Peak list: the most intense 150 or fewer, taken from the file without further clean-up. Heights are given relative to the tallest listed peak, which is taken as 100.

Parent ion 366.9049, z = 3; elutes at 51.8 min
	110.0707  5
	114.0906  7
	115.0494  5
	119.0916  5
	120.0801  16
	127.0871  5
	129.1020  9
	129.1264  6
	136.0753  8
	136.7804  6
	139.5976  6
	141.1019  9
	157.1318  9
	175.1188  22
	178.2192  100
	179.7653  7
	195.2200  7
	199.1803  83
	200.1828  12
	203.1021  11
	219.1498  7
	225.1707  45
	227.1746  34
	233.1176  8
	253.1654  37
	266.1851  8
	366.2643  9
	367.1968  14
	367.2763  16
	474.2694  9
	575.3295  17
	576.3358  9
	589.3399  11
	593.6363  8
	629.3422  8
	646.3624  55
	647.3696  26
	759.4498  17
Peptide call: LLLIATGK(+114.04)R, 99%
Calculated monoisotopic mass: 1097.6921 Da; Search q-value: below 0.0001; Protein: Anillin (ANLN, Q9NQW6); Organism: Homo sapiens; Precursor neutral mass: 1097.693 Da; Residues whose order the peaks leave open: G7-K8
Peak labels: 175.12 is y1, 474.27 is y3, 575.33 is y4, 646.36 is y5, 759.45 is y6, 227.17 is b2, 629.34 is y5-NH3, 199.18 is a2, 200.18 is a2 isotope, 576.34 is y4 isotope, 647.37 is y5 isotope

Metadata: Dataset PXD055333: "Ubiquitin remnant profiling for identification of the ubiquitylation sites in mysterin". The biological material was derived from Homo sapiens. Sample details: strain: HEK293T; material: cells; genotype: mysterin RING finger mutant (H4014N) overexpression; extract: K-ε-GG ubiquitin remnant peptide enrichment. Protease: trypsin. Precursors were fragmented using HCD; instrument: Orbitrap Fusion Lumos.